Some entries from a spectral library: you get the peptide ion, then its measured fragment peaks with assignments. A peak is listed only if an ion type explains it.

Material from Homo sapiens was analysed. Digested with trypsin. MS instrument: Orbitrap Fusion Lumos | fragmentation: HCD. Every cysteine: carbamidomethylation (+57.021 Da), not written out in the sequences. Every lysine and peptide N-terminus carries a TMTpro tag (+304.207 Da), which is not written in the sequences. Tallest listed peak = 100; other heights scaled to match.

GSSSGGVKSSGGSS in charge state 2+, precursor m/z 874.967
305.2140 38 intact tag
362.2352 28 b1
536.2993 16 b3
623.3328 16 b4
634.8757 87 b8²⁺
678.3917 53 b9²⁺
721.9078 25 b10²⁺
737.3735 26 b6
750.4189 28 b11²⁺
778.9291 55 b12²⁺
808.4473 53 a7
822.4449 69 b13²⁺
836.4422 57 b7
865.9601 100 parent-H2O²⁺
913.4896 60 y7
1126.6010 33 y10
1213.6343 21 y11
1300.6620 27 y12
1387.6951 26 y13
Est. probability: 0.99

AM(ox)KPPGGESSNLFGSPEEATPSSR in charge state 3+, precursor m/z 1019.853
175.1184 9 y1
305.2137 18 intact tag
376.2506 21 b1
429.2081 12 y4-NH3
446.2347 44 y4
478.2978 21 b3²⁺
547.2823 16 y5
618.3195 24 y6
696.8926 9 b8²⁺
740.4086 10 b9²⁺
747.3626 23 y7
840.9457 33 b11²⁺
891.5885 18 b3-CH4SO
897.4878 22 b12²⁺
955.5859 14 b3
971.0205 13 b13²⁺
973.4561 64 y9
998.5176 100 parent-CH4SO³⁺
1051.9817 23 y21²⁺
1060.4883 16 y10
1117.5095 65 y11
1264.5768 52 y12
1377.6621 17 y13
Est. probability: 0.99